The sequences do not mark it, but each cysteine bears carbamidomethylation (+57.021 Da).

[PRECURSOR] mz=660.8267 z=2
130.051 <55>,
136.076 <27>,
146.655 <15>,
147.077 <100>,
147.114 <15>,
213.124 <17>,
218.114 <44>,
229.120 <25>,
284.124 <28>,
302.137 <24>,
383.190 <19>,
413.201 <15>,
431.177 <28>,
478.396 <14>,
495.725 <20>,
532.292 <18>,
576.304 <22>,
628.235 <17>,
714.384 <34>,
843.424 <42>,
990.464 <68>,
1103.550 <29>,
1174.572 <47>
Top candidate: RVDTLEEM[Oxidation]LAQ
P(correct): 99%
Modifications: oxidation on M8 | Mass error: -0.2 ppm | Explained intensity: 63% | Protein match: Formate dehydrogenase (AO090701000046, Q2U9F8) | Protein positions: 207-217 | Species: Aspergillus oryzae | Neutral mass: 1319.639 Da
Peak identities: 130.051 -> y1-NH3, 147.077 -> y1, 218.114 -> y2, 413.201 -> b7-H2O++, 495.725 -> b8++, 714.384 -> b6, 843.424 -> b7, 990.464 -> b8, 1103.550 -> b9, 1174.572 -> b10

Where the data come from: The study covers Lathyrus oleraceus and Aspergillus oryzae RIB40. Sample details: material: aqueous extract of colonized pea; time: 7 days; medium: whole yellow pea (solid-state fermentation). Cleaved with trypsin. MS instrument: Orbitrap Exploris 480.